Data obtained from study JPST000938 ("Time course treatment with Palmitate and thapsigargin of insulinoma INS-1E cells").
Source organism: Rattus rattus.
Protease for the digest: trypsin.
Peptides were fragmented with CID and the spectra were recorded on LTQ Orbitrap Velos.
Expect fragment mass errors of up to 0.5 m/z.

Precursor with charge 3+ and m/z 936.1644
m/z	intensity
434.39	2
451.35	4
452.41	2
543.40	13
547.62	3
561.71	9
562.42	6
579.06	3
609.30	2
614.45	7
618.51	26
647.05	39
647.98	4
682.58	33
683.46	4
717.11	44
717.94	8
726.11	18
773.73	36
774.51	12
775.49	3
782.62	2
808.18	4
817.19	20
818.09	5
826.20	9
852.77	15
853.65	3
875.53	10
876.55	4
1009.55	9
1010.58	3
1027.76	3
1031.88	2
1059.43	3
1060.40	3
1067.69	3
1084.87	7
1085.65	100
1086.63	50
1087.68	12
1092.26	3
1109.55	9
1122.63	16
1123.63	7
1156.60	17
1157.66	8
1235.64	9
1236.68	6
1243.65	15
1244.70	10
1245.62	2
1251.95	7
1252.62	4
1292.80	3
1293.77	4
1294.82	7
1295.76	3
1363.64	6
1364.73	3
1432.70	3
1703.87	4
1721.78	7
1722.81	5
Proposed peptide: (+304.21)-ELM(+15.99)GEEILGASLSAPLTC(+57.02)YK(+304.21)
Posterior probability: 99%
Chemical formula: C109[13C]14H204N28[15N]2O39S2
Precursor error: -1.4 ppm
Matched intensity: 80%
Backbone bonds with an ion: 13 of 19
Precursor neutral mass: 2805.471 Da
Assignments: 1085.65 (y6), 1086.63 (y6 isotope), 717.11 (b11-H2O 2+), 647.05 (b9 2+), 773.73 (b12-H2O 2+), 682.58 (b10 2+), 618.51 (b8 2+), 817.19 (b13-H2O 2+), 726.11 (b11 2+), 1156.60 (y7), 1122.63 (b7), 852.77 (b14-H2O 2+), 1243.65 (y8), 543.40 (y6 2+), 774.51 (y3), 875.53 (y4), 1244.70 (y8 isotope), 826.20 (b13 2+), 1009.55 (b6), 1235.64 (b8), 1157.66 (y7 isotope), 1123.63 (b7 isotope), 614.45 (y2), 1363.64 (b10), 1236.68 (b8 isotope), 876.55 (y4 isotope), 451.35 (y1), 1067.69 (y6-H2O), 1292.80 (b9), 579.06 (y7 2+), 1364.73 (b10 isotope), 775.49 (y3 isotope), 1010.58 (b6 isotope), 782.62 (b12 2+)